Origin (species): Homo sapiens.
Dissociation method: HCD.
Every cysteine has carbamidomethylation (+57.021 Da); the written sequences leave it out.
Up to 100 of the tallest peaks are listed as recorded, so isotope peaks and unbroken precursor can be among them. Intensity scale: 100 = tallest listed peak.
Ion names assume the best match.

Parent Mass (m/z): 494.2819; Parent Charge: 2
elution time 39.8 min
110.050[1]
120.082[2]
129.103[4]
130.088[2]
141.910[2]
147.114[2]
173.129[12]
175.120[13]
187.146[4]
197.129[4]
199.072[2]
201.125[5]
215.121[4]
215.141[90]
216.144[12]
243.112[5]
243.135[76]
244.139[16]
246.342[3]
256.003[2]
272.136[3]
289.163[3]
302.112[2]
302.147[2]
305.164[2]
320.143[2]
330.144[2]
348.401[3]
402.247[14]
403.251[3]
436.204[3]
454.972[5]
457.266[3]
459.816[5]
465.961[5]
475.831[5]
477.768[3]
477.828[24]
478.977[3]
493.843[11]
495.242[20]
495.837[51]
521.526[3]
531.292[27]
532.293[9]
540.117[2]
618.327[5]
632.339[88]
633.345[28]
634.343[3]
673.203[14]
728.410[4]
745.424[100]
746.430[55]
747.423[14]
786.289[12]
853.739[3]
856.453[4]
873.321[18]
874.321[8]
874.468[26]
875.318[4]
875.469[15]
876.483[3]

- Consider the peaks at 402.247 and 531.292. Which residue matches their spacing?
  The match is glutamine (Q) with deamidation: gap 129.045, residue mass 129.043.

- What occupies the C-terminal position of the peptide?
  Arginine (R).

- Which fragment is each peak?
  175.12 -> y1+; 289.16 -> y2+; 402.25 -> y3+; 531.29 -> y4+; 632.34 -> y5+; 745.42 -> y6+; 874.47 -> y7+; 243.14 -> b2+; 457.27 -> b4+; 272.14 -> y2-NH3+; 856.45 -> y7-H2O+; 215.14 -> a2+; 216.14 -> a2+ 13C; 244.14 -> b2+ 13C; 403.25 -> y3+ 13C; 532.29 -> y4+ 13C; 633.35 -> y5+ 13C; 634.34 -> y5+ 13C2; 746.43 -> y6+ 13C; 875.47 -> y7+ 13C

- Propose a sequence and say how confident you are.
  IELTQ[+0.9840]LNR
Chance of being right: 99%

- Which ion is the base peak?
  That's y6+ at m/z 745.424, in other words the last 6 residues (LTQLNR), charge 1+.

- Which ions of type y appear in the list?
  y1, y2, y3, y4, y5, y6 and y7.

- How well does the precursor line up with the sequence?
  Compared with the calculated m/z (494.2771), the error amounts to +9.7 ppm.

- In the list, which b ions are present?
  b2 and b4.